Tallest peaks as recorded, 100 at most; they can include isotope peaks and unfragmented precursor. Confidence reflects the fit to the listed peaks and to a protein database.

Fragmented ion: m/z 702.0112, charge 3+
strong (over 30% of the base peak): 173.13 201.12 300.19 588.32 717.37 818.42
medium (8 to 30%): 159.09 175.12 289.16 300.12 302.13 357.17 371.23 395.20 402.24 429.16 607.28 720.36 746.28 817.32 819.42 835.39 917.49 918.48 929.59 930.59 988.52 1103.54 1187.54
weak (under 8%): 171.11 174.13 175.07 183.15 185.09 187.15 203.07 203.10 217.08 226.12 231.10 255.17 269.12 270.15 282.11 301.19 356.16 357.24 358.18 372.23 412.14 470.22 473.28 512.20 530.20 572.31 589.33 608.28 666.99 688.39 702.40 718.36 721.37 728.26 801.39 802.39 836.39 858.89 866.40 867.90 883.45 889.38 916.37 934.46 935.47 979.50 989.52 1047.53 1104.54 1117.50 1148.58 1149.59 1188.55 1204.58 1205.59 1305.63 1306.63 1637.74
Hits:
#1 SLVAPSDETTDAVTEWLNR: firm, 99%
PTMs: none; Molecular formula: C90H142N24O34; Monoisotopic mass: 2103.0120 Da; Error: -0.1 ppm; Share of listed intensity explained: 65%; Backbone bonds with an ion: 14 of 18; Source protein: tripeptidyl-peptidase II (SMACR_08129, A0A8S8ZGP7); Location: 79-97; Stretches of unproven order: S1-L2, P5-E8
Peak annotations: y1 175.12 | y2 289.16 | y3 402.24 | y4 588.32 | y5 717.37 | y6 818.42 | y7 917.49 | y8 988.52 | y9 1103.54 | y10 1204.58 | y11 1305.63 | b2 201.12 | b3 300.19 | b4 371.23 | b12 1187.54 | y6-NH3 801.39 | y15-NH3 2+ 858.89 | a2 173.13 | int. VA 171.11 | int. SD-CO 175.07 | int. PS 185.09 | int. SD 203.07 | int. TT 203.10 | int. TD 217.08 | int. ET 231.10 | int. PSD 300.12 | int. PSDE 429.16 | int. PSDET 530.20 | a2 13C 174.13 | b3 13C 301.19 | b4 13C 372.23 | y4 13C 589.33 | y5 13C 718.36 | y6-NH3 13C 802.39 | y6 13C 819.42 | y8 13C 989.52 | y9 13C 1104.54 | b12 13C 1188.55 | y10 13C 1205.59 | y11 13C 1306.63

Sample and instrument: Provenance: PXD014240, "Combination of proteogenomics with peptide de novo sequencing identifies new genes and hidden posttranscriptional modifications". The sample was prepared from Sordaria macrospora. Sample details: strain: R19027 (wild type); genotype: wild type; genome: PRJNA391581; material: mycelium; time: 7 days; medium: BMM liquid medium; method: trypsin digestion, pH 8. Digestion of the proteins employed trypsin.